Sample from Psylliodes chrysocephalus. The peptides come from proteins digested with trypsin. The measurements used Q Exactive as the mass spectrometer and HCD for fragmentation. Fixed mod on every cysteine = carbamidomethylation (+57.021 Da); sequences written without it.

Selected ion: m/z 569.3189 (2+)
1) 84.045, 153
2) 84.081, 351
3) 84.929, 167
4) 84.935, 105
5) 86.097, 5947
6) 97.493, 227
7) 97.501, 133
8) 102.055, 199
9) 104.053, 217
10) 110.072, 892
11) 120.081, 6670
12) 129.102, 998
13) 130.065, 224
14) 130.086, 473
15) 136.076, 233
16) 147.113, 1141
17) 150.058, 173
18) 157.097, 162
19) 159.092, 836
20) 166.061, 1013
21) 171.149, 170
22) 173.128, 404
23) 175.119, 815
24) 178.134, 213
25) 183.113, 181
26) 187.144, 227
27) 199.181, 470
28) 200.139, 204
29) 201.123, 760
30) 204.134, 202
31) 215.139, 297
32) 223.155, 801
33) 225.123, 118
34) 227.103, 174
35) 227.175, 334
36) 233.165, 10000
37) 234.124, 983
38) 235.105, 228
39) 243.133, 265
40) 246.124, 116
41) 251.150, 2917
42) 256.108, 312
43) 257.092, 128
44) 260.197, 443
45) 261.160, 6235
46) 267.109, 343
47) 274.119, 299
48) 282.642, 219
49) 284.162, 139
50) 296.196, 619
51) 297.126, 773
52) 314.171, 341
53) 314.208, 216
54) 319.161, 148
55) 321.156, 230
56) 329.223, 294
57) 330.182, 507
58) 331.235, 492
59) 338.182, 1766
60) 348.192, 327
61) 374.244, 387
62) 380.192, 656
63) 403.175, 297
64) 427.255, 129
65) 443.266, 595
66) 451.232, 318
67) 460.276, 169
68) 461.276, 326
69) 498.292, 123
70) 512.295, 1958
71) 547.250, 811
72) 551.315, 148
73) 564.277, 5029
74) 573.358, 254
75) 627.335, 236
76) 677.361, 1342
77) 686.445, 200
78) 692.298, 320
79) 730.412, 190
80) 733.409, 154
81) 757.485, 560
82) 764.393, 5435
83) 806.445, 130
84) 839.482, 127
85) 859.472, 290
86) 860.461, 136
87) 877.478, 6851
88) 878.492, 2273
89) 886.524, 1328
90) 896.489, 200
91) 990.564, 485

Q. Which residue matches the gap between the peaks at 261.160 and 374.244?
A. The spacing of 113.084 matches leucine or isoleucine (L/I), whose residue mass is 113.084.

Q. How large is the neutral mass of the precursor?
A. It comes to 1136.623 Da, via (m/z − 1.00728) × 2.

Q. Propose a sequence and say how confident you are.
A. FLLSLPEYR
P(correct): 0.99

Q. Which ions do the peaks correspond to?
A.
233.165 a(2)
877.478 y(7)
120.081 imm(F)
261.160 b(2)
86.097 imm(L/I)
764.393 y(6)
564.277 y(4)
338.182 y(2)
677.361 y(5)
175.119 y(1)
547.250 y(4)-NH3
201.123 LS internal
296.196 LLS-H2O internal
443.266 b(4)-H2O
330.182 y(5)-H2O(2+)
990.564 y(8)
199.181 LL-CO internal
173.128 LS-CO internal
374.244 b(3)
227.175 LL internal
461.276 b(4)
859.472 y(7)-H2O
136.076 imm(Y)
321.156 y(2)-NH3
282.642 y(4)(2+)
314.208 LLS internal
102.055 imm(E)
183.113 LS-H2O internal
227.103 PE internal
84.045 imm(E-H2O)

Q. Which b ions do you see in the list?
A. b2, b3 and b4.